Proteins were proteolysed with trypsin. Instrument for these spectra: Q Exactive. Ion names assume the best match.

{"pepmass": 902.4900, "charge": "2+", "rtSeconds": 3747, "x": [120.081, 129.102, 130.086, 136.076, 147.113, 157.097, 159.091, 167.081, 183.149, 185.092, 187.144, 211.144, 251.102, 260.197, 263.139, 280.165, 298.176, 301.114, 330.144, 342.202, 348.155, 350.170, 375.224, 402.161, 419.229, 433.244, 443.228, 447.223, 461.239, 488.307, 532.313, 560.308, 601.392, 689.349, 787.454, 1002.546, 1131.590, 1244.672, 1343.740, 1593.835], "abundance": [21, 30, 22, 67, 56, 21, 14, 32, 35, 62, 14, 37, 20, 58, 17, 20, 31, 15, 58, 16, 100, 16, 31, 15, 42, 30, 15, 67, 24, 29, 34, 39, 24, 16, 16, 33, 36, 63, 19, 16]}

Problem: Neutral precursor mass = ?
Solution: Applying (m/z − 1.00728) × 2 yields 1802.965 Da.

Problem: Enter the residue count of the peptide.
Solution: The peptide has 16 residues.

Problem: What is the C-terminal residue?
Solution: Lysine (K)

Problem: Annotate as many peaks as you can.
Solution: 129.102: y1-H2O; 130.086: y1-NH3; 136.076: immonium Y; 147.113: y1; 157.097: int PS-CO; 167.081: int PS-H2O; 183.149: a2; 185.092: int PS; 211.144: b2; 251.102: int SY; 260.197: y2; 263.139: int YV; 280.165: b3-H2O; 298.176: b3; 301.114: int NGE; 330.144: int PSY-H2O; 342.202: int VLE; 348.155: int PSY; 350.170: int SYV; 375.224: y3; 402.161: int ETNG; 433.244: a4; 443.228: b4-H2O; 447.223: int PSYV; 461.239: b4; 488.307: y4; 532.313: a5; 560.308: b5; 601.392: y5; 689.349: int PSYVLE; 787.454: y7; 1002.546: y9; 1131.590: y10; 1244.672: y11; 1343.740: y12; 1593.835: y14

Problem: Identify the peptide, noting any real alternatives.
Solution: IPSYVLETNGEILDIK
Assignment confidence: secure
Runners-up: none

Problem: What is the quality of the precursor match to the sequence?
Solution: Taking 902.4906 as the calculated m/z, the error equals -0.6 ppm.

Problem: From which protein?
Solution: NAD(P)H-quinone oxidoreductase subunit O (ndhO, Q8GIT3), residues 31 to 46.

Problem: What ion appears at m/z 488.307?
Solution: At m/z 488.307 the ion is y4, which denotes the last 4 residues (LDIK), charge 1+.